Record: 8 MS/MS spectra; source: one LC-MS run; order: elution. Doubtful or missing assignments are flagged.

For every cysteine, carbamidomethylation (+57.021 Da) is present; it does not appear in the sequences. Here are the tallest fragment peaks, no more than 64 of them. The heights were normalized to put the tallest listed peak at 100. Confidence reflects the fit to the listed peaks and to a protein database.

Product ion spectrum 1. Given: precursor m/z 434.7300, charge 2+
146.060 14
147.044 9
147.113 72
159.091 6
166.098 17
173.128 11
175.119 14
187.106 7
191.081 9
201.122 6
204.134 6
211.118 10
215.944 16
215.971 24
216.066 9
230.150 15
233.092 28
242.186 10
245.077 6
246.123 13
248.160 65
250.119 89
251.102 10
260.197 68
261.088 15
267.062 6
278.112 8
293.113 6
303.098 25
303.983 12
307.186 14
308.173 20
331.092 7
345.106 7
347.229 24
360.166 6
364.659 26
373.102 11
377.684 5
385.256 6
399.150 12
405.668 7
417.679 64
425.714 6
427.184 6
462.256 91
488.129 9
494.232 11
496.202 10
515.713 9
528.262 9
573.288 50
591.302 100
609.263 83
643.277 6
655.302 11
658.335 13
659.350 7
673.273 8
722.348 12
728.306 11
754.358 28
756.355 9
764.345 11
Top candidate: none found

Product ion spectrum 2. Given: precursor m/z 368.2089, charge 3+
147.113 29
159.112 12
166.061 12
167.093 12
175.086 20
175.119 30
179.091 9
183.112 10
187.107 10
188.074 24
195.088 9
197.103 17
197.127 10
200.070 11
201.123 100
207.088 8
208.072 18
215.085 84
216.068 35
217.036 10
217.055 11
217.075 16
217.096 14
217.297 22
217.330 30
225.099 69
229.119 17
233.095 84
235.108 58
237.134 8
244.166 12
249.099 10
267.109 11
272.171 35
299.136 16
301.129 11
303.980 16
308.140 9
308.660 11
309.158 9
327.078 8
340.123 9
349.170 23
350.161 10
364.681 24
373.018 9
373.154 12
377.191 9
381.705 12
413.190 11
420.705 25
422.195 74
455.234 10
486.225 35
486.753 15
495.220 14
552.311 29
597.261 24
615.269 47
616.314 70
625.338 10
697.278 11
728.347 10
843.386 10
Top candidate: unassigned

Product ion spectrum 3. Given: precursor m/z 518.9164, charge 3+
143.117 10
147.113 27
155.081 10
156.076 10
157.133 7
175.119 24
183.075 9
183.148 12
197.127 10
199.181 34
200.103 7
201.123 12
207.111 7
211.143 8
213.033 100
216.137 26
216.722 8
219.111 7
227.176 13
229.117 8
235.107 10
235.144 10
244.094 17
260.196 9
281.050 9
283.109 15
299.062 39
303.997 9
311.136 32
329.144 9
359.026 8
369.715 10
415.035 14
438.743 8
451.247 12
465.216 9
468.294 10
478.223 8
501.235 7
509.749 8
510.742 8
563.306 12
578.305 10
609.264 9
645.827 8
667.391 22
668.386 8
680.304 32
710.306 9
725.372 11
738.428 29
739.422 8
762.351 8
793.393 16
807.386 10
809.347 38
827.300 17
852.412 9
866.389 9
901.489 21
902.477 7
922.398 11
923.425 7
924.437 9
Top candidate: no peptide assigned

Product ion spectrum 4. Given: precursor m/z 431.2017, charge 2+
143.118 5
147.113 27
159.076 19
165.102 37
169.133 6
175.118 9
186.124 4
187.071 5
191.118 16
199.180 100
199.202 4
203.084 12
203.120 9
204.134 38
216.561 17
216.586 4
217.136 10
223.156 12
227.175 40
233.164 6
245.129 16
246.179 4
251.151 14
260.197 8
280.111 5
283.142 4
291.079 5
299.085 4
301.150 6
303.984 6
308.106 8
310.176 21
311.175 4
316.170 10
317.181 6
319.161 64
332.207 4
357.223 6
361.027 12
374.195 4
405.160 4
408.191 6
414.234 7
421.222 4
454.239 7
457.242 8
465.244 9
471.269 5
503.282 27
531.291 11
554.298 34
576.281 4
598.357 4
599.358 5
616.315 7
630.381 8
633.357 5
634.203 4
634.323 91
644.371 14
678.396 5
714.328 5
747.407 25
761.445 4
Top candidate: unassigned

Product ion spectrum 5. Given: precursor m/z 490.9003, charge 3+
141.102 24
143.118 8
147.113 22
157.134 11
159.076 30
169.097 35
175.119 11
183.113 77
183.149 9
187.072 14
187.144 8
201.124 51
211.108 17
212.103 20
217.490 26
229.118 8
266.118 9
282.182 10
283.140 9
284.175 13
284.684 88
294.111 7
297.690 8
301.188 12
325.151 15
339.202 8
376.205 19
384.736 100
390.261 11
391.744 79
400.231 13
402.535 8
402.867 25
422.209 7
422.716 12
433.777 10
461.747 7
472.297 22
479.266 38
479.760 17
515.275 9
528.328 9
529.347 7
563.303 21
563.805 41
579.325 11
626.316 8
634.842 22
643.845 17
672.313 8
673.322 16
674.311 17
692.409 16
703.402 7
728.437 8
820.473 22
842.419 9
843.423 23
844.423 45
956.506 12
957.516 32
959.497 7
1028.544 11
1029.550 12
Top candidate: unassigned

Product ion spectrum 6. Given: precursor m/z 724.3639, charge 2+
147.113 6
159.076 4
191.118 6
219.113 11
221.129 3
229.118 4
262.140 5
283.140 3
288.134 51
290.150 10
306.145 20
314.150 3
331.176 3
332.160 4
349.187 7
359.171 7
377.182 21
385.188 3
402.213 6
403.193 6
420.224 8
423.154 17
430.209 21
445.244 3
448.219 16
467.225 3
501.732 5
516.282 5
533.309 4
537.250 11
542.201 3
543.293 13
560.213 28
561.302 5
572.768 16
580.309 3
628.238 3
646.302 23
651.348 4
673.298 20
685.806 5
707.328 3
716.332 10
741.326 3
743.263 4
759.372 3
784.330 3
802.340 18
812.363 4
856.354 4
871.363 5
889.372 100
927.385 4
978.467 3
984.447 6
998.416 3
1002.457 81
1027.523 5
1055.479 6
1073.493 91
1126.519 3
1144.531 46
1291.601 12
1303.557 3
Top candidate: unassigned

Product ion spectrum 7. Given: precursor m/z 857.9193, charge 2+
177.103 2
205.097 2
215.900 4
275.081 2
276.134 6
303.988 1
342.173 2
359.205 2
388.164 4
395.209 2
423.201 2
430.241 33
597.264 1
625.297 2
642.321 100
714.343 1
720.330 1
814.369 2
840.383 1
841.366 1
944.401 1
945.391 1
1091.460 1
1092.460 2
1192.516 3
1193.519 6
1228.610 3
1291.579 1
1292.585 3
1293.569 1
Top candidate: CNLVPTDEITVYYK - 50%
Annotated peaks: 275.081 is b2, 388.164 is b3, 1228.610 is y10
Probably mixed in: GFAFVTFDDHDTVDK (2+, m/z 857.39): 205.097 is b2, 276.134 is b3, 423.201 is b4, 714.343 is y6, 944.401 is y8, 1091.460 is y9, 1192.516 is y10, 1291.579 is y11

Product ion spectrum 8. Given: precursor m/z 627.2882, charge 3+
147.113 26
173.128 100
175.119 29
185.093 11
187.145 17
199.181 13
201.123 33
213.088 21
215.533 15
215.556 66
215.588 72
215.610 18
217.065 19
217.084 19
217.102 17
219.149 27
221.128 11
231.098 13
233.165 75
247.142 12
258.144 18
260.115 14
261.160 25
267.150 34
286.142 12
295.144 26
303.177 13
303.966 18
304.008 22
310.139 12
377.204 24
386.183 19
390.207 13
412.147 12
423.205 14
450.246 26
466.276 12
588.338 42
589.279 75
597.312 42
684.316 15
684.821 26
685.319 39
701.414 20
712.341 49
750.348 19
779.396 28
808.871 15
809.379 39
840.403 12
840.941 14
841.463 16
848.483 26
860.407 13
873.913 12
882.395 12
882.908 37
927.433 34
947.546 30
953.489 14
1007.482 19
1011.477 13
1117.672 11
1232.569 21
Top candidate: none found

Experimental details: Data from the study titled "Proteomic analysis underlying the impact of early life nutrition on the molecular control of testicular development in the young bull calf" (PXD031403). Species: Bos taurus. Sample details: material: testes parenchyma. Proteins were cut into peptides with trypsin. Acquisition details: instrument Q Exactive, fragmentation HCD.